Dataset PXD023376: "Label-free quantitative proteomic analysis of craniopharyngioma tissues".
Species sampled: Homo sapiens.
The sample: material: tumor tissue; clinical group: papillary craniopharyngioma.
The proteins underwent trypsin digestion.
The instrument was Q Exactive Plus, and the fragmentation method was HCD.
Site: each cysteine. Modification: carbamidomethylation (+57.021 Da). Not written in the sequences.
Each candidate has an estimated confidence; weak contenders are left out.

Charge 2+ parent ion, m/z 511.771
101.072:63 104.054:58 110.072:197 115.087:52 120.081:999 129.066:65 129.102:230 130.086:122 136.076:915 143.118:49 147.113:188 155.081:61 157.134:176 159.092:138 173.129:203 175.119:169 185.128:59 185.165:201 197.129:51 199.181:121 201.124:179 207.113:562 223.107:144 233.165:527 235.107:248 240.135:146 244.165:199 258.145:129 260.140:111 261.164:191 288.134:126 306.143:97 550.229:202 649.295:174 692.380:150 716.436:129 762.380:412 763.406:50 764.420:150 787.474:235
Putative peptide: FLLVDCQK
Chance of being right: 99%
Other contenders: none in contention
Matched intensity: 39%
Backbone bonds with an ion: 4 of 7
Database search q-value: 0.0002
Source protein: Protein FAM83B (FAM83B, Q5T0W9)
Order not shown by the fragments: F1-L2, D5-Q7
Matched peaks: 147.113 = y1, 550.229 = y4, 649.295 = y5, 762.380 = y6, 261.164 = b2, 129.102 = y1-H2O, 130.086 = y1-NH3, 258.145 = y2-NH3, 233.165 = a2, 101.072 = immonium Q, 120.081 = immonium F